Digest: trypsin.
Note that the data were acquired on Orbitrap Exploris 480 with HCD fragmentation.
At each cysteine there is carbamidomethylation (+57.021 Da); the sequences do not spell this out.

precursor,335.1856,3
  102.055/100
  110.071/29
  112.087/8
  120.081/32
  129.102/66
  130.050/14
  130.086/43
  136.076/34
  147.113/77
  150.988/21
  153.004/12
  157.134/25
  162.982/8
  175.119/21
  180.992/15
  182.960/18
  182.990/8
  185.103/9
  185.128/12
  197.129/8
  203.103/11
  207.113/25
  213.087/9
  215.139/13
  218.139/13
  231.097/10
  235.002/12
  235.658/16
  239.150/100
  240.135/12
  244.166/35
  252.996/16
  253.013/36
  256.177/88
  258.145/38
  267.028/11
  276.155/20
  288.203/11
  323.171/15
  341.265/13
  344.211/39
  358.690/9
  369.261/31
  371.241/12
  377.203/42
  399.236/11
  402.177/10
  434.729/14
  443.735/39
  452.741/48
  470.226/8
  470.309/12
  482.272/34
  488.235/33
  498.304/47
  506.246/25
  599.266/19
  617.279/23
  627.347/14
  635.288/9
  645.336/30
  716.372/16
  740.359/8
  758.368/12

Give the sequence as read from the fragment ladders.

The precursor ion (m/z 335.1856, charge 3+) has a neutral mass of 1002.535 Da.

y series, reading in from the C-terminus, initial value water plus a proton (19.018):
y1 147.113: +128.095 = K
y2 276.155: +129.042 = E
y3 377.203: +101.048 = T
y4 506.246: +129.043 = E
y5 635.288: +129.042 = E
Delta mass, final y ion to intact peptide (MH+): 368.25 = a gap of unknown composition

Series: b; read from: N-terminus; start: a proton (1.007):
b2 256.177: +255.170 = a gap consistent with R + V
b3 369.261: +113.084 = L/I
b4 498.304: +129.043 = E
b5 627.347: +129.043 = E
End of the b ladder to MH+ - H2O: 358.18 = a gap of unknown composition

So far the sequence reads [255.170 Da]LEETEK, with masses in place of the unread parts. Leu and Ile weigh the same, so both are written L.

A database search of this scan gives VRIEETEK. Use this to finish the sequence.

- VR: calculated 255.170, observed 255.170
The whole peptide comes to 1002.535 Da, against 1002.535 measured.

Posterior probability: 99%
Annotation: 147.11: y1+; 276.16: y2+; 377.20: y3+; 506.25: y4+; 635.29: y5+; 452.74: y7++; 256.18: b2+; 369.26: b3+; 498.30: b4+; 627.35: b5+; 129.10: y1-H2O+; 130.09: y1-NH3+; 258.15: y2-H2O+; 488.24: y4-H2O+; 617.28: y5-H2O+; 443.74: y7-H2O++; 239.15: b2-NH3+; 120.08: b2-NH3++; 341.27: a3+; 470.31: a4+; 203.10: int. ET-CO; 213.09: int. ET-H2O; 231.10: int. ET; 399.24: int. RIE; 102.06: Imm-E; 112.09: Imm-R-NH3